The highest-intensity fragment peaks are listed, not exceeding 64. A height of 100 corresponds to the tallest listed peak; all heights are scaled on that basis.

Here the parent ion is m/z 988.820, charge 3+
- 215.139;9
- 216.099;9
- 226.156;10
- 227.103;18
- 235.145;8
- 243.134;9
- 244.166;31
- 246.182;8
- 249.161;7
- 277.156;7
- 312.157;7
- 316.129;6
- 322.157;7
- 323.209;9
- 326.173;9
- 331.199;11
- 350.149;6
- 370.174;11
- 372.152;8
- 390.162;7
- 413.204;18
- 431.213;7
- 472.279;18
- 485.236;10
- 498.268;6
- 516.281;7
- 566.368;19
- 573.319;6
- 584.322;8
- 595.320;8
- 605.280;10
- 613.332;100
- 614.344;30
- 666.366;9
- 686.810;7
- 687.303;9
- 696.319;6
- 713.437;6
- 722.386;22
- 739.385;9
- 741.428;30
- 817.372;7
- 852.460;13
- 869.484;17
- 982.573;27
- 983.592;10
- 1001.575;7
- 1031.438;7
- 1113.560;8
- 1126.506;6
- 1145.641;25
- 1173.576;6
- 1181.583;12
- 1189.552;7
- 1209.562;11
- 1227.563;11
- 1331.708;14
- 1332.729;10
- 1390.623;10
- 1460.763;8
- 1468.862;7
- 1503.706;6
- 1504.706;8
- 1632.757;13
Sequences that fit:
1) SSQSIVHTN(deam)GNTYLEWYLQKPGQSPK isolated at M+1 (favoured, 70%)
2) SSQSIVHTNGN(deam)TYLEWYLQKPGQSPK isolated at M+1 (outside chance, 20%)
Precursor neutral mass: 2963.438 Da (M+1 peak)
Marked peaks under the best match:
244.166	y2
331.199	y3
516.281	y5
613.332	y6
741.428	y7
869.484	y8
982.573	y9
1145.641	y10
573.319	y10++
1331.708	y11
666.366	y11++
1460.763	y12
1181.583	y20++
390.162	b4
739.385	b7
1126.506	b11
1227.563	b12
1390.623	b13
1503.706	b14
1632.757	b15
226.156	y2-H2O
498.268	y5-H2O
595.320	y6-H2O
852.460	y8-NH3
372.152	b4-H2O
485.236	b5-H2O
1209.562	b12-H2O
605.280	b12-H2O++
686.810	b13-H2O++
687.303	b13-NH3++
215.139	internal LE-CO
216.099	internal SQ
243.134	internal LE
249.161	internal YL-CO
277.156	internal YL
316.129	internal EW
322.157	internal WY-CO
350.149	internal WY
370.174	internal PGQS
1504.706	b14 isotope

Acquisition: Protease used: trypsin. Instrument: Q Exactive HF, HCD.